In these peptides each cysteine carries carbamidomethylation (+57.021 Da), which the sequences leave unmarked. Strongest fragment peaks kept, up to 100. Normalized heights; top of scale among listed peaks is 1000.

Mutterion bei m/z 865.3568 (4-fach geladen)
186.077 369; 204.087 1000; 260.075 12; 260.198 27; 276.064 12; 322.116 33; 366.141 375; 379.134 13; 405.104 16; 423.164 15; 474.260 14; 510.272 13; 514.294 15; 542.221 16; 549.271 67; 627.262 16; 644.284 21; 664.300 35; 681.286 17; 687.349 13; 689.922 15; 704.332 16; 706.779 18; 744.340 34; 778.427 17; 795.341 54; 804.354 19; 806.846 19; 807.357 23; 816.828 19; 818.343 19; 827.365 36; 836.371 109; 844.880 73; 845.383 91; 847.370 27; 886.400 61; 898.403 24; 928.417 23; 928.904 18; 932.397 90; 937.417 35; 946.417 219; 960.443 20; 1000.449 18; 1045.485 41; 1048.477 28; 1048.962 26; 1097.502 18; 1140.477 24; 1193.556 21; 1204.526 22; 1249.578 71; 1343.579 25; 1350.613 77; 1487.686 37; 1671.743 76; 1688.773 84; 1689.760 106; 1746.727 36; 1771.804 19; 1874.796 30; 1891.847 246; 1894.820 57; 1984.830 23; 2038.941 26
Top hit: SNHTGFLHMDCEIK carrying about 1769 Da of N-glycan of unsettled composition, taking the precursor as the M+1 isotope peak, 0.90
Measured neutral mass: 3457.398 Da
Fragment matches:
204.09  HexNAc
366.14  HexHexNAc
186.08  HexNAc-H2O
1891.85  Y1+
946.42  Y1++
845.38  Y0++ iso1
932.40  y7+
1688.77  Y0+
1350.61  y11+
844.88  Y0++
1249.58  y10+
549.27  y4+
795.34  y6+
1045.49  y8+
1487.69  y12+
664.30  y5+
744.34  y12++
322.12  b3-NH3+
260.20  y2+
1140.48  b10+
644.28  b6+
706.78  b12-NH3++
627.26  b6-NH3+
423.16  b4-NH3+
276.06  int. DC

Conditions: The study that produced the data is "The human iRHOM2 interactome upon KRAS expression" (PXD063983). Sample species: Homo sapiens. Sample conditions: material: cells (anti-HA immunoprecipitate); genotype: HA-iRhom2 wild type; treatment: KRAS G12V expression; medium: DMEM high glucose with 10% FBS; extract: anti-HA pull-down, on-bead tryptic digest. Peptides were generated by digestion with trypsin. For these measurements the instrument was Q Exactive and fragmentation was done by HCD.